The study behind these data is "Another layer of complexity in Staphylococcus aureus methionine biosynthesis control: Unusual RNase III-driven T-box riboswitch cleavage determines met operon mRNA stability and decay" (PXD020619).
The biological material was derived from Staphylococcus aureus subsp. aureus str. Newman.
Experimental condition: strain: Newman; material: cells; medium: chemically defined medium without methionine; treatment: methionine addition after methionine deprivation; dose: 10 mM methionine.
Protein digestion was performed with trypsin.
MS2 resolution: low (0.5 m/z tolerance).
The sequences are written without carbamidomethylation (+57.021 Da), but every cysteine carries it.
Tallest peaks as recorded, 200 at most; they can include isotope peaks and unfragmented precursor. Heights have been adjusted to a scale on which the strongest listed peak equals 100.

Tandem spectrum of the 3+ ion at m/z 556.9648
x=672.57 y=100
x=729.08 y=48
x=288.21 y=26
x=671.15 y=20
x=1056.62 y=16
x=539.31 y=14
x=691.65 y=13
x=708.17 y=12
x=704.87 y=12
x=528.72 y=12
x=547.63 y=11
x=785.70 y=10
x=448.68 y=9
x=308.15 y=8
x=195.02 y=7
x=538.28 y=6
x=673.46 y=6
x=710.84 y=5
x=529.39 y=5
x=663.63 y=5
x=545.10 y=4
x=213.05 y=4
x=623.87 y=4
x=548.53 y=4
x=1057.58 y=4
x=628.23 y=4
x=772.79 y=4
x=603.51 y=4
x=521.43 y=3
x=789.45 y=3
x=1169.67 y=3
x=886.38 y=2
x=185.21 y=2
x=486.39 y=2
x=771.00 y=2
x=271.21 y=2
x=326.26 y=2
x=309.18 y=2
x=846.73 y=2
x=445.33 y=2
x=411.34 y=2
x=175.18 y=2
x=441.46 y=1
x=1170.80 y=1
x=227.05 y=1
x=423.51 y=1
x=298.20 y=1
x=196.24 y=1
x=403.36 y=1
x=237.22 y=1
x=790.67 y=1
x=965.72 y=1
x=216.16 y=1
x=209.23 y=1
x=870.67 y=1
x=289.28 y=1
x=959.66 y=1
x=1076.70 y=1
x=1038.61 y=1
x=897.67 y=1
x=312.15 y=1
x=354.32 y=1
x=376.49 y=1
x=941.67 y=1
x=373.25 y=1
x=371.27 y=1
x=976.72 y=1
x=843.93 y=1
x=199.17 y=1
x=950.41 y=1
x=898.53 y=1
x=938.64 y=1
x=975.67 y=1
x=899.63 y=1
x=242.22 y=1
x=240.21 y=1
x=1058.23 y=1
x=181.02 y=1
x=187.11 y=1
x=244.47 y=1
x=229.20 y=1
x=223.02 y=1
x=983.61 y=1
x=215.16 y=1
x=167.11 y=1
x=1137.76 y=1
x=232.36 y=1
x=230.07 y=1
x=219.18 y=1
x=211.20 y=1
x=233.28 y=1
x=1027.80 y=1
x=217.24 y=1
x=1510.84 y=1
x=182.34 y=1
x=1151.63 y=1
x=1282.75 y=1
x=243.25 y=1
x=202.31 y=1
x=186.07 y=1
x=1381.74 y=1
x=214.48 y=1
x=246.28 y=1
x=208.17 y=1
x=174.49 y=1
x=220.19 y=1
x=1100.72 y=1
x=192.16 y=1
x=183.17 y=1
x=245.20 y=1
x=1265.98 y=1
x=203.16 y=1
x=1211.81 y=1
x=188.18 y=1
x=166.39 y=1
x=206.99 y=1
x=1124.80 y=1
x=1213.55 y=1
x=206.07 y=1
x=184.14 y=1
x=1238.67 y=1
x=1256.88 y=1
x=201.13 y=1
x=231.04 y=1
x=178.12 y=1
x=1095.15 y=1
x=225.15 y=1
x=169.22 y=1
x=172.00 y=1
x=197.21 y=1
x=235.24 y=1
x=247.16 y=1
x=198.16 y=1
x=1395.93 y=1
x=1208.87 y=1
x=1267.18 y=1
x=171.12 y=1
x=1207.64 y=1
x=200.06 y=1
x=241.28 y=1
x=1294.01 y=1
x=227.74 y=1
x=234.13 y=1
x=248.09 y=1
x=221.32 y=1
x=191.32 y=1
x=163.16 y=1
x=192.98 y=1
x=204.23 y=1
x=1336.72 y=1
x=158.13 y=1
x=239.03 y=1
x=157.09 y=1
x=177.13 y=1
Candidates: {"[Delta:H(2)C(2)]-VSLPGITEKDAEDIR": "80%"}
Precursor neutral mass: 1667.873 Da
Annotated peaks: {"288.21": "y2", "603.51": "y5", "623.87": "y11++", "672.57": "y12++", "448.68": "y12+++", "729.08": "y13++", "486.39": "y13+++", "772.79": "y14++", "213.05": "b2", "691.65": "b13++", "195.02": "b2-H2O", "308.15": "b3-H2O", "185.21": "a2"}